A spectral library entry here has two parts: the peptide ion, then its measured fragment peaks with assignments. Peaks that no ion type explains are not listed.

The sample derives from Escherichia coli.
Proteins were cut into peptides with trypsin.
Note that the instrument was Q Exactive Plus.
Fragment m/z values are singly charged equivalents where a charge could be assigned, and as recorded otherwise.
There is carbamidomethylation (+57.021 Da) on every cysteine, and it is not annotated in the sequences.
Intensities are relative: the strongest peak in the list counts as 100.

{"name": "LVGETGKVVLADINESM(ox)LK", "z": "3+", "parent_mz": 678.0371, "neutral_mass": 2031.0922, "peaks": [[129.102, 21, "y1-H2O+"], [147.113, 4, "y1+"], [157.134, 8, "LA-CO internal"], [185.130, 5, "LA internal"], [185.165, 90, "a2+"], [186.124, 4, "GK internal"], [187.071, 4, "GE internal"], [213.160, 31, "b2+"], [270.182, 3, "b3+"], [384.224, 9, "b8-NH3++"], [494.266, 13, "y4+"], [623.303, 9, "y5+"], [673.352, 11, "y6-CH4SO+"], [737.349, 38, "y6+"], [784.457, 28, "b8+"], [817.434, 3, "y15++"], [850.432, 9, "y7+"], [883.522, 15, "b9+"], [960.006, 3, "y18++"], [960.514, 4, "y18++ 13C"], [965.457, 24, "y8+"], [1036.489, 22, "y9+"], [1149.580, 15, "y10+"], [1182.675, 15, "b12+"], [1184.655, 4, "y11-CH4SO+"], [1248.645, 7, "y11+"], [1347.703, 3, "y12+"], [1755.941, 15, "y17-CH4SO+"], [1801.944, 19, "y17-H2O+"], [1819.949, 100, "y17+"]]}
Estimated confidence: 99%

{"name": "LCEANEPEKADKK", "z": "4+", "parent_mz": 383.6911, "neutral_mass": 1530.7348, "peaks": [[102.055, 77, "immonium E"], [129.102, 73, "y1-H2O+"], [130.086, 16, "y1-NH3+"], [147.112, 35, "y1+"], [272.491, 35, "y7+++"], [274.121, 22, "b2+"], [275.206, 38, "y2+"], [350.702, 9, "y6-H2O++"], [403.163, 35, "b3+"], [408.236, 100, "y7++"], [461.272, 9, "y4+"], [474.203, 9, "b4+"], [541.261, 17, "PEKAD internal"], [718.404, 10, "y6+"]]}
Estimated confidence: 99%